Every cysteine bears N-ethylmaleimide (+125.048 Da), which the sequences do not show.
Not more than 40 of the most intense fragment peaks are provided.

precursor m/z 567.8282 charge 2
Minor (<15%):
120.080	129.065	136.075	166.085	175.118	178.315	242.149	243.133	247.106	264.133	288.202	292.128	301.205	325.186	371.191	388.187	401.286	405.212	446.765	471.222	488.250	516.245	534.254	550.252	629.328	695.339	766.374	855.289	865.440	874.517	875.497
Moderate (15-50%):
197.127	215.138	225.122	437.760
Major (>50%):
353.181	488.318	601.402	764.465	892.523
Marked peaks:
175.118,y1
288.202,y2
401.286,y3
488.318,y4
601.402,y5
301.205,y5++
764.465,y6
892.523,y7
446.765,y7++
243.133,b2
371.191,b3
534.254,b4
874.517,y7-H2O
875.497,y7-NH3
437.760,y7-H2O++
225.122,b2-H2O
353.181,b3-H2O
516.245,b4-H2O
629.328,b5-H2O
215.138,a2
242.149,int. IQ
264.133,int. QY-CO
292.128,int. QY
405.212,int. IQY
136.075,imm(Y)
Best hit: EIQYLSLLR (99%)
Mods: none
Calculated mass: 1133.6445 Da
Intensity explained: 89%
Neutral mass: 1133.642 Da
Order taken from the database: E1-I2

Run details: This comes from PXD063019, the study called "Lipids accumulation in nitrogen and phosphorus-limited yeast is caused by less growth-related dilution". The study covers Yarrowia lipolytica and Rhodotorula toruloides. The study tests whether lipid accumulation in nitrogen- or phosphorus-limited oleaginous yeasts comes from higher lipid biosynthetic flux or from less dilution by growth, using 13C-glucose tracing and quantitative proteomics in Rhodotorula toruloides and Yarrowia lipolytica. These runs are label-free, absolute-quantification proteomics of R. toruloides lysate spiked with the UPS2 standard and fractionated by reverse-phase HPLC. Experimental condition: strain: IFO0880; material: cells; method: label-free data-dependent acquisition, Orbitrap Fusion Lumos. Digest: trypsin. Fragmentation was carried out by HCD.